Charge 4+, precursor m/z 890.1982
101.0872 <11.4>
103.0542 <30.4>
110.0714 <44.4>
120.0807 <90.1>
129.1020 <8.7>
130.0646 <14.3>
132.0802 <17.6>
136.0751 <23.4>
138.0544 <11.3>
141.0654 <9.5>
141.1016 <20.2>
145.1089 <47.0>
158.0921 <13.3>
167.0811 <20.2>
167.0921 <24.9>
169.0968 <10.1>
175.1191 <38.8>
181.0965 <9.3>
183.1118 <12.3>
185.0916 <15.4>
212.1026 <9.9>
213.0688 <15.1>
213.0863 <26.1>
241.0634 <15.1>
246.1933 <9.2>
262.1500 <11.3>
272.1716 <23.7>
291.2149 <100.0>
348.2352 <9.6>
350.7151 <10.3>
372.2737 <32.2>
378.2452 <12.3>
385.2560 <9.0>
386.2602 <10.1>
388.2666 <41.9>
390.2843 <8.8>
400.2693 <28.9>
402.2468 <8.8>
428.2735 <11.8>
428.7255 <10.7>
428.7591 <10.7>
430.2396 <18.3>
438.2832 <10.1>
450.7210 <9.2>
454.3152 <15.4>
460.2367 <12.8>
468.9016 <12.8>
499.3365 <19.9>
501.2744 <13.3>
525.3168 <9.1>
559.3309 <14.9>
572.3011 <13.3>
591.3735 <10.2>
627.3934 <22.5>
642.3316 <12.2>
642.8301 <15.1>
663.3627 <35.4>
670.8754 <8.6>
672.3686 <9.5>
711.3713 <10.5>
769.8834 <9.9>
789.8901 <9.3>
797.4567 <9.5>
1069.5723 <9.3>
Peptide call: [iTRAQ4plex]-VGVVQYSHEGTFEAIQLDDERIDSLSSFK[iTRAQ4plex]
Confidence: good, 90%
PTMs: an iTRAQ 4-plex tag on the N-terminus and an iTRAQ 4-plex tag on K29
Elemental formula: C152[13C]6H245N39[15N]2O52
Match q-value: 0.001
From protein: Collagen alpha-2(VI) chain (COL6A2, P12110)
Species: Homo sapiens
Stretches of unproven order: V1-V3, Y6-E9, G10-D19, E20-S26
Fragment assignments:
291.21	y1
120.08	imm(F)
145.11	tag ion
110.07	imm(H)
663.36	y10^2+
372.27	a3
400.27	b3
136.08	imm(Y)
627.39	b5
499.34	b4
642.83	b11-H2O^2+ isotope
572.30	b9^2+
642.33	b11-H2O^2+
438.28	y2
769.88	y12-NH3^2+
525.32	y3

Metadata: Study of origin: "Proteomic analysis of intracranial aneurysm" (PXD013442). Derived from Homo sapiens. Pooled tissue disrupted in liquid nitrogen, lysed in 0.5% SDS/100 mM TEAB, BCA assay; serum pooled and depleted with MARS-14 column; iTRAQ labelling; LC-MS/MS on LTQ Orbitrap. The sample: material: brain vessel tissue; groups in itraq mix: control and three intracranial aneurysm subgroups (pooled). Proteolysis: trypsin. Measured on LTQ Orbitrap (HCD).